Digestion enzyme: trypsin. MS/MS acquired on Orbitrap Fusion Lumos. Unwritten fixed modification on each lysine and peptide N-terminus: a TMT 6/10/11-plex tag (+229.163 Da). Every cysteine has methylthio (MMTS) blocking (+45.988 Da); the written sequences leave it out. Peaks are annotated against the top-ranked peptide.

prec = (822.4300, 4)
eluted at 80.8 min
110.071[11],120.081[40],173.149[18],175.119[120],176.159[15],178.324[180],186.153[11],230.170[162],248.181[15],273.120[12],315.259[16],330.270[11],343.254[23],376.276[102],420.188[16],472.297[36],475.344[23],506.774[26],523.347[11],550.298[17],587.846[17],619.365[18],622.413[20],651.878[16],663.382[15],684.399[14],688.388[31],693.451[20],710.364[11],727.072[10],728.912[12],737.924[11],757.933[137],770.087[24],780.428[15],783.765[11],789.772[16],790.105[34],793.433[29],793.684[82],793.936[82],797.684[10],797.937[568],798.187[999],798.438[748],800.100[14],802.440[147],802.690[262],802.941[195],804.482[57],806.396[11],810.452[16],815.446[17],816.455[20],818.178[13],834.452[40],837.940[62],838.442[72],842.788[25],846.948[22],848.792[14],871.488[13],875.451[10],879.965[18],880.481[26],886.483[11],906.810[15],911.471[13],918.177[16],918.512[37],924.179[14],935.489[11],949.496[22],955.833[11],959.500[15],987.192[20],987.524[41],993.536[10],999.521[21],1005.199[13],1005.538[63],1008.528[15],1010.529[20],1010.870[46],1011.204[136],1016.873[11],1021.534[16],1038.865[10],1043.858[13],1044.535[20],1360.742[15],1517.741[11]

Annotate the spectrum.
{"175.119": "y1 +R", "550.298": "y4 +LFD", "663.382": "y5 +L", "810.452": "y6 +F", "1010.529": "y8 +EA", "684.399": "y9(2+) +K", "757.933": "y10(2+) +F", "815.446": "y11(2+) +D", "879.965": "y12(2+) +E", "834.452": "y16(3+)", "343.254": "b1 +I", "472.297": "b2 +E", "619.365": "b3 +F", "875.451": "b15(3+)", "273.120": "y2-17", "420.188": "y3-17", "935.489": "y13-17(2+)", "999.521": "y14-17(2+)", "688.388": "b4-98", "587.846": "b6-98(2+)", "651.878": "b7-98(2+)", "780.428": "b9-98(2+)", "837.940": "b10-98(2+)", "911.471": "b11-98(2+)", "315.259": "a1", "797.937": "parent-98(4+)", "818.178": "parent-17(4+)", "120.081": "imm. F", "230.170": "tag ion", "798.187": "parent-98(4+) iso1", "798.438": "parent-98(4+) iso2", "838.442": "b10-98(2+) iso1"}

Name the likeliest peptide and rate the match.
IEFS(ph)KEQQEDFKEAFLLFDR [0.99]

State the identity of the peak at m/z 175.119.
m/z 175.119 is due to y1, that is, the last residue (R), charge 1+.